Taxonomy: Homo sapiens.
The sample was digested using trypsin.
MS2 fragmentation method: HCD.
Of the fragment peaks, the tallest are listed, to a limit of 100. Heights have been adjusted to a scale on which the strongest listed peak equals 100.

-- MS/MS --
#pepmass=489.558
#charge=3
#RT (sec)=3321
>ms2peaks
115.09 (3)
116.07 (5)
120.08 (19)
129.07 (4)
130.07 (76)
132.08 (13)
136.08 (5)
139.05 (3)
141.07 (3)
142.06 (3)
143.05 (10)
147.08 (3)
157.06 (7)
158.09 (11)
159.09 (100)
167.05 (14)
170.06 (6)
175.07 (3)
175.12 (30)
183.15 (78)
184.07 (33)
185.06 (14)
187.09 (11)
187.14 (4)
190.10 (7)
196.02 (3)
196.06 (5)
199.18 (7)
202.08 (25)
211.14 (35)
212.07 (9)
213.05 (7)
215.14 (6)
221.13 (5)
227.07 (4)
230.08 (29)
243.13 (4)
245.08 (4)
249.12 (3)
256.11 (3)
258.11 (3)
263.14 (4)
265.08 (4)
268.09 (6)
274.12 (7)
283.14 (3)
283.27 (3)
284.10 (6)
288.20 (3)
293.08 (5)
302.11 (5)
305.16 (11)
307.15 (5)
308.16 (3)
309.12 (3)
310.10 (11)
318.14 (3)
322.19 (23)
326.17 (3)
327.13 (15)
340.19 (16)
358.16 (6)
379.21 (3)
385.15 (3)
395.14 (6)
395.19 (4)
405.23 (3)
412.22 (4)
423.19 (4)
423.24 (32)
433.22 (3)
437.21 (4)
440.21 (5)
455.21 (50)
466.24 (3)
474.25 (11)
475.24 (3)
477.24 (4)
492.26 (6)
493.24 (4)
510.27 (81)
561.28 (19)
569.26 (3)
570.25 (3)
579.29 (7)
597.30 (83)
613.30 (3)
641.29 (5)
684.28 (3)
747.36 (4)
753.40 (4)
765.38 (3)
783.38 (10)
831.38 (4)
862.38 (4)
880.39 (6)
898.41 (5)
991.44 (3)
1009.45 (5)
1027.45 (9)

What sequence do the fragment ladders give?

From precursor m/z 489.558 and charge 3+, the neutral mass comes to 1465.652 Da.

Beginning at water plus a proton (19.018), read the y ions from the C-terminus:
y1 175.12: +156.10 = R
y2 322.19: +147.07 = F
y3 423.24: +101.05 = T
y4 510.27: +87.03 = S
y5 597.30: +87.03 = S
y6 783.38: +186.08 = W
y7 898.41: +115.03 = D
y8 1027.45: +129.04 = E
Between the last y ion and the whole peptide (MH+): 439.21 = a gap, left open

b ions, from the N-terminus, starting at a proton (1.007):
b2 230.08: +229.07 = maybe D + N; order not shown
b3 327.13: +97.05 = P
b4 440.21: +113.08 = L/I
b5 569.26: +129.05 = E
b6 684.28: +115.02 = D

Reading, N- to C-terminus: {229.07}PLEDWSSTFR (unresolved stretches are given as masses). L is written for L/I.

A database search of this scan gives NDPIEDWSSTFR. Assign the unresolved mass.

The gap of 229.07 is ND, calculated 229.070.
Whole peptide: calculated 1465.647 Da, measured 1465.652.

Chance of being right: 0.99
Matched peaks: 159.09 -> imm W; 597.30 -> y_5; 510.27 -> y_4; 183.15 -> int PI-28; 455.21 -> int DPIE; 211.14 -> int PI; 423.24 -> y_3; 175.12 -> y_1; 230.08 -> b_2; 202.08 -> a_2; 322.19 -> y_2; 120.08 -> imm F; 340.19 -> int PIE; 327.13 -> b_3; 305.16 -> y_2-17; 158.09 -> y_1-17; 310.10 -> b_3-17; 783.38 -> y_6; 212.07 -> b_2-18; 1027.45 -> y_8; 157.06 -> int SS-18; 274.12 -> int WS; 579.29 -> y_5-18; 213.05 -> b_2-17; 358.16 -> int IED; 215.14 -> int IE-28; 492.26 -> y_4-18; 221.13 -> int TF-28; 898.41 -> y_7; 641.29 -> int PIEDW; 302.11 -> int DW; 440.21 -> b_4; 227.07 -> int ED-18; 243.13 -> int IE; 245.08 -> int ED; 412.22 -> a_4; 423.19 -> b_4-17; 493.24 -> y_4-17; 147.08 -> int SS-28; 175.07 -> int SS; 684.28 -> b_6; 765.38 -> y_6-18; 326.17 -> int DPI; 569.26 -> b_5; 249.12 -> int TF; 405.23 -> y_3-18; 256.11 -> int WS-18; 309.12 -> b_3-18